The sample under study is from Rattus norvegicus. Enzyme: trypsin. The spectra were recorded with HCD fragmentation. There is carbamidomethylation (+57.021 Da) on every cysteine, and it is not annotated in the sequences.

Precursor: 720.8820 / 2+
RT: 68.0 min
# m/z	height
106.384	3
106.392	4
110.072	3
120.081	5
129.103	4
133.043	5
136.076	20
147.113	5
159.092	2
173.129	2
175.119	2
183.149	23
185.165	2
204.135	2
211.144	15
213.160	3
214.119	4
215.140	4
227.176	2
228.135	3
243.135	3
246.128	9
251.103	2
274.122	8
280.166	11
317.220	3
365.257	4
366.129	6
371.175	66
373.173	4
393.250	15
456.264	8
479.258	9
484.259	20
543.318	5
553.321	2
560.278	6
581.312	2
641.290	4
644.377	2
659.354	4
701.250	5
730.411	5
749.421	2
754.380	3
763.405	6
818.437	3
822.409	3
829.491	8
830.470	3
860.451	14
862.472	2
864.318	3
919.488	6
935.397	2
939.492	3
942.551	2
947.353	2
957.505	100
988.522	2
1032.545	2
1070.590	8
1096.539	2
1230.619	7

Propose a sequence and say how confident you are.
#1 PICIPPPYADLGK [confident, 99%]

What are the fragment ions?
129.103 y1-H2O
133.043 Imm-C(cam)
136.076 Imm-Y
147.113 y1
183.149 a2
204.135 y2
211.144 b2
246.128 int(IC-CO)
274.122 int(IC)
317.220 y3
371.175 b3
456.264 a4
479.258 y9²⁺
484.259 b4
553.321 a5
581.312 b5
641.290 int(PPPYAD)
763.405 y7
860.451 y8
939.492 y9-H2O
957.505 y9
1070.590 y10
1230.619 y11

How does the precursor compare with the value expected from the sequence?
The calculated value is m/z 720.8814, and the resulting error is +0.8 ppm.

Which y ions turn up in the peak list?
y1, y2, y3, y7, y8, y9, y10 and y11.